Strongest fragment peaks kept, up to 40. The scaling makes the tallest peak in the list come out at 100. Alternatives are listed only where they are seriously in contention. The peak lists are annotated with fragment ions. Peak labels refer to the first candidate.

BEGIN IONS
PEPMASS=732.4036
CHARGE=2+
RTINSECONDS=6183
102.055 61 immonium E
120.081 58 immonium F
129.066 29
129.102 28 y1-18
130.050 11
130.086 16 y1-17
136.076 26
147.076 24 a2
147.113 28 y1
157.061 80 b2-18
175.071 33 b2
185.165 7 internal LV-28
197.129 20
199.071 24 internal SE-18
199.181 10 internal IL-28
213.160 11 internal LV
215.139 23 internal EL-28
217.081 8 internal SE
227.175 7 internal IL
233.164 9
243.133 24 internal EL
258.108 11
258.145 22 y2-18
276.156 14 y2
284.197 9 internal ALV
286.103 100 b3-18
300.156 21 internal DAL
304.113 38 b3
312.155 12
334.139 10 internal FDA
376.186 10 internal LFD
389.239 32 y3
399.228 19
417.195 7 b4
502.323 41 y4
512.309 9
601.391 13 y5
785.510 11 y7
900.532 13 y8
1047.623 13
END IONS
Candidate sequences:
1. SSELFDALVILEK (99%)
Modifications: none
Calculated mass: 1462.7919 Da
Error: +0.5 ppm
Share of listed intensity explained: 83%
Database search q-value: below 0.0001
Source protein: Transcription termination/antitermination protein NusA (nusA, A0A0B6AQV5)
Location: 2-14
Observed mass: 1462.793 Da
Order taken from the database: A7-L8

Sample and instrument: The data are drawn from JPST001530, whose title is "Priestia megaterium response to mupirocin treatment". Taxon: Priestia megaterium NBRC 15308 = ATCC 14581. Recorded for this sample: strain: NBRC 15308 (ATCC 14581). Digestion enzyme: trypsin. Instrument used: Q Exactive.